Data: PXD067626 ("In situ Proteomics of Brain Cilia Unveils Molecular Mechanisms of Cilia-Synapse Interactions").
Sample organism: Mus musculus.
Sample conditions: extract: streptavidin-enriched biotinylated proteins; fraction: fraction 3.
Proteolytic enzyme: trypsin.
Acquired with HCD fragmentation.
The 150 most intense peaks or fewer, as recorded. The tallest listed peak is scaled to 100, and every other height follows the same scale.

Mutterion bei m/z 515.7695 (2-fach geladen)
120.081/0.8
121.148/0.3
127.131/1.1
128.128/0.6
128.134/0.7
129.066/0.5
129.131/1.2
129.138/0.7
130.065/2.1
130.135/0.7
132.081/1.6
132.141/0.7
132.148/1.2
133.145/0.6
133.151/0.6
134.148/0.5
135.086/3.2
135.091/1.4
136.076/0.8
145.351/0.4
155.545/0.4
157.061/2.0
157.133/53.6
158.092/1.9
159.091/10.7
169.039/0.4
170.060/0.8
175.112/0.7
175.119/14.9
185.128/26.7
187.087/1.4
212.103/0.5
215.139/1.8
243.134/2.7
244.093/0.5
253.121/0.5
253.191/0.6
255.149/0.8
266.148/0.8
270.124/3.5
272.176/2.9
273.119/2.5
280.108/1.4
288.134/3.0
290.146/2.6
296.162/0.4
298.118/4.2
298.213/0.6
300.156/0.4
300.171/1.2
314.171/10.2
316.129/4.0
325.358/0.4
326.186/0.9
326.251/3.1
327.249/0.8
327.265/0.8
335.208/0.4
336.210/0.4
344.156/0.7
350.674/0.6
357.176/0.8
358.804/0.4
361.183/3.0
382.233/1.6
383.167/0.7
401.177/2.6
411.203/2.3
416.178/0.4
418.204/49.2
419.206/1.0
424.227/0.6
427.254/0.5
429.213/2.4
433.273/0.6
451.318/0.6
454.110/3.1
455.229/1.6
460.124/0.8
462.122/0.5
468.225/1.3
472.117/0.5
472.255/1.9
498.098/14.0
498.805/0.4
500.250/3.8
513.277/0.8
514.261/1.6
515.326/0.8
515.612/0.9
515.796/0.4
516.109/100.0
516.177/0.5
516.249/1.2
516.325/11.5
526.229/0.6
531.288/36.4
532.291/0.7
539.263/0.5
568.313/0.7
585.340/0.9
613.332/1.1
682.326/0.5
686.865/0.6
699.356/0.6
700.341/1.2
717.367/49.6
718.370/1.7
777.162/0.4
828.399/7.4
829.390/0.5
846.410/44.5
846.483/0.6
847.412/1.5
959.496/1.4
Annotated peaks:
y1 +R: 175.119
y2 +D: 290.146
y3 +A: 361.183
y4 +G: 418.204
y5 +L: 531.288
y5 2+: 266.148
y6 +W: 717.367
y7 +E: 846.410
y8 +L: 959.496
b2 +AL: 185.128
b3 +E: 314.171
b4 +W: 500.250
b5 +L: 613.332
y1-NH3: 158.092
y2-NH3: 273.119
y3-NH3: 344.156
y4-NH3: 401.177
y5-H2O: 513.277
y6-H2O: 699.356
y6-NH3: 700.341
y6-NH3 2+: 350.674
y7-H2O: 828.399
y7-NH3: 829.390
b3-H2O: 296.162
a2: 157.133
a4: 472.255
a5: 585.340
internal GA: 129.066
internal LE-CO: 215.139
internal LE: 243.134
internal GAD: 244.093
internal WL-CO: 272.176
internal EW-CO: 288.134
internal EW-H2O: 298.118
internal WL: 300.171
internal EW: 316.129
internal LGAD: 357.176
internal LEW-H2O: 411.203
internal LEW: 429.213
Imm-W: 159.091
reporter ion: 127.131
reporter ion: 128.128
reporter ion: 128.134
reporter ion: 129.131
reporter ion: 129.138
reporter ion: 130.135
reporter ion: 132.141
reporter ion: 132.148
reporter ion: 133.145
reporter ion: 133.151
reporter ion: 134.148
y4 13C: 419.206
y5 13C: 532.291
y6 13C: 718.370
y7 13C: 847.412
Call: ALEWLGADR (99%)
Mods: none | Chemical formula: C46H71N13O14 | Calculated monoisotopic mass: 1029.5243 Da | Intensity explained: 67% | Bonds covered: 8 of 8 | Measured neutral mass: 1029.524 Da | Order not shown by the fragments: none